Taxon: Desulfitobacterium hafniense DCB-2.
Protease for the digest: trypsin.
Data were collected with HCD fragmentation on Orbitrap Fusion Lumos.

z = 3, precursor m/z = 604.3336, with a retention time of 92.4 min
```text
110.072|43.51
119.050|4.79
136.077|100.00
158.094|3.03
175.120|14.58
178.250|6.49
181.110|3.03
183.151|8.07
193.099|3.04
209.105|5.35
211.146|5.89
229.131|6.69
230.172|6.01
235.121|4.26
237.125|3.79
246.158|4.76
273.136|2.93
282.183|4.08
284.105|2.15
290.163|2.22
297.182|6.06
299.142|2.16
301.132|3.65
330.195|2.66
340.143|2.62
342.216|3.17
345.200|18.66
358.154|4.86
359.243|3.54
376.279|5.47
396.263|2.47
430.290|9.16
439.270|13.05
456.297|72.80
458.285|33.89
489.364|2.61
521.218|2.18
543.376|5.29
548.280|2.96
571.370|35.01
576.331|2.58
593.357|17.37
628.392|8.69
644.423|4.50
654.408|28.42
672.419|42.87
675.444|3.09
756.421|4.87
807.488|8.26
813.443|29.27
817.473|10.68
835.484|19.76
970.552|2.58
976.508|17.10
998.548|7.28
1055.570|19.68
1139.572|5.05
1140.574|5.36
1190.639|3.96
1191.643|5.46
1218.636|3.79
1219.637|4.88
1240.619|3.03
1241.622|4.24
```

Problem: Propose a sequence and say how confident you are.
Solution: (+229.16)-DLLTYYGYHPLAR
Reliability: 0.99
Also possible: n/a

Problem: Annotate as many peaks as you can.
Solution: 110.072 is H immonium | 136.077 is Y immonium | 158.094 is y1-NH3 | 175.120 is y1 | 183.151 is int PL-CO | 211.146 is int PL | 229.131 is y2-NH3 | 230.172 is cleaved tag | 235.121 is int HP | 246.158 is y2 | 273.136 is int YH-CO | 282.183 is int PLA | 297.182 is y5^2 | 301.132 is int YH | 342.216 is y3-NH3 | 345.200 is b1 | 358.154 is int GYH | 359.243 is y3 | 430.290 is a2 | 439.270 is y4-NH3 | 456.297 is y4 | 458.285 is b2 | 521.218 is int YGYH | 543.376 is a3 | 571.370 is b3 | 576.331 is y5-NH3 | 593.357 is y5 | 644.423 is a4 | 654.408 is b4-H2O | 672.419 is b4 | 756.421 is y6 | 807.488 is a5 | 813.443 is y7 | 817.473 is b5-H2O | 835.484 is b5 | 970.552 is a6 | 976.508 is y8 | 998.548 is b6 | 1055.570 is b7 | 1139.572 is y9 | 1140.574 is y9+i | 1190.639 is a8 | 1191.643 is a8+i | 1218.636 is b8 | 1219.637 is b8+i | 1240.619 is y10 | 1241.622 is y10+i

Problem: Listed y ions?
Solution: y1, y2, y3, y4, y5, y6, y7, y8, y9 and y10.